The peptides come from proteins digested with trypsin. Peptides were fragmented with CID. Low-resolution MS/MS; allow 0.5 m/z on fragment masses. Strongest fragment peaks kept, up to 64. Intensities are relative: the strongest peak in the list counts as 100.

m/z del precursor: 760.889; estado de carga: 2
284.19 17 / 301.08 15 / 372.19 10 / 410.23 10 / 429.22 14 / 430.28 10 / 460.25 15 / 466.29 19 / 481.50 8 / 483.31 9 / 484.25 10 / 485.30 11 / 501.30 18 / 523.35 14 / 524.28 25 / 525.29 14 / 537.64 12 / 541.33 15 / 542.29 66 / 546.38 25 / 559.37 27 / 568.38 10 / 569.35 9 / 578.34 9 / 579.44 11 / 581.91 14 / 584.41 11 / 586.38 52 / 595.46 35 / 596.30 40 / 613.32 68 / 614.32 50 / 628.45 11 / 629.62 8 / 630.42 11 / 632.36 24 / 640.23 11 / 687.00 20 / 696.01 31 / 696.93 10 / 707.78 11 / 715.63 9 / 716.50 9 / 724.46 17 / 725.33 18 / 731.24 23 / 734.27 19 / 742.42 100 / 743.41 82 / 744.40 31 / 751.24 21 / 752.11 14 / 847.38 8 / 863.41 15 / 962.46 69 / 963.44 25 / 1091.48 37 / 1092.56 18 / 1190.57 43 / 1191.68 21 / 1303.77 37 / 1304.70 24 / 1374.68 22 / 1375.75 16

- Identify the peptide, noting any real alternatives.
  YANRENVDEVIAK
Probability correct: 98%

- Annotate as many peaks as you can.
  y(4) at 430.28, y(5)-H2O at 541.33, b(9)^2+ at 546.38, y(5) at 559.37, b(6)-NH3 at 731.24, b(7) at 847.38, b(8) at 962.46, b(8) 13C at 963.44, b(9) at 1091.48, b(9) 13C at 1092.56, b(10) at 1190.57, b(10) 13C at 1191.68, b(11) at 1303.77, b(11) 13C at 1304.70, b(12) at 1374.68, b(12) 13C at 1375.75

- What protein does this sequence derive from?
  Pyrimidine-nucleoside phosphorylase (pdp, P39142), residues 398 to 410.

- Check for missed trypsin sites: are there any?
  The missed-cleavage count is 1, with no cut after R4.